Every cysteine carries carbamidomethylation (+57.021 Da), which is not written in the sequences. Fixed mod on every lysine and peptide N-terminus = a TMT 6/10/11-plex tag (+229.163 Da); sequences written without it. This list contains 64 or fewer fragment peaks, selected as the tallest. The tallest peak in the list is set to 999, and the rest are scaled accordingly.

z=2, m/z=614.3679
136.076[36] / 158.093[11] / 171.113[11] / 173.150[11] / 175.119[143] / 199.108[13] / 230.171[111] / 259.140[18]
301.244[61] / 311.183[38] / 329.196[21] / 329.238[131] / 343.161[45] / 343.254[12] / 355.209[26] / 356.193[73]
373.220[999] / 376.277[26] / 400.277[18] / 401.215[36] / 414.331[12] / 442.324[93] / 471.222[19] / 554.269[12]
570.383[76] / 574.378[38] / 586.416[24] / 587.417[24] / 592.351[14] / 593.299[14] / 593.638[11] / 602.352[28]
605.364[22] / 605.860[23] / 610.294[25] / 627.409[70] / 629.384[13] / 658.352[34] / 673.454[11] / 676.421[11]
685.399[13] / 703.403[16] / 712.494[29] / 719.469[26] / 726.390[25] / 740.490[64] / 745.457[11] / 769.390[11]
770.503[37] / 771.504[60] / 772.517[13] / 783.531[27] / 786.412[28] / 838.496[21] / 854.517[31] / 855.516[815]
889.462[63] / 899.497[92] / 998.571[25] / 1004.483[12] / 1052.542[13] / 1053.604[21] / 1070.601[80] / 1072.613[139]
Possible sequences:
#1 VLQGIDPTR (0.99)
Mods: only the fixed ones
Formula: C51[13C]4H95N14[15N]O16
Monoisotopic mass: 1226.7186 Da
Backbone bonds with an ion: 7 of 8
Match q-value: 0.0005
From protein: SAM domain-containing protein (CHLRE_16g687966v5, A0A2K3CW66)
Location: 209-217
Stretches of unproven order: P7-T8
Marked peaks: y1-NH3 = 158.093, internal GI = 171.113, y1 = 175.119, internal PT = 199.108, whole tag = 230.171, y2-NH3 = 259.140, a1 = 301.244, b1 = 329.238, y3-H2O = 355.209, y3-NH3 = 356.193, y3 = 373.220, a2 = 414.331, b2 = 442.324, y4-NH3 = 471.222, b3 = 570.383, precursor-H2O++ = 605.364, precursor-NH3++ = 605.860, b4 = 627.409, y6 = 658.352, a5 = 712.494, b5 = 740.490, y7-NH3 = 769.390, y7 = 786.412, b6-NH3 = 838.496, b6 = 855.516, y8 = 899.497

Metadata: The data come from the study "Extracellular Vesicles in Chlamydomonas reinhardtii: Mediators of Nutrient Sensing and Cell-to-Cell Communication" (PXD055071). Sample origin: Chlamydomonas reinhardtii. Sample details: material: extracellular vesicles from culture medium. Digestion was done with trypsin. The measurements used Orbitrap Fusion as the mass spectrometer and HCD for fragmentation.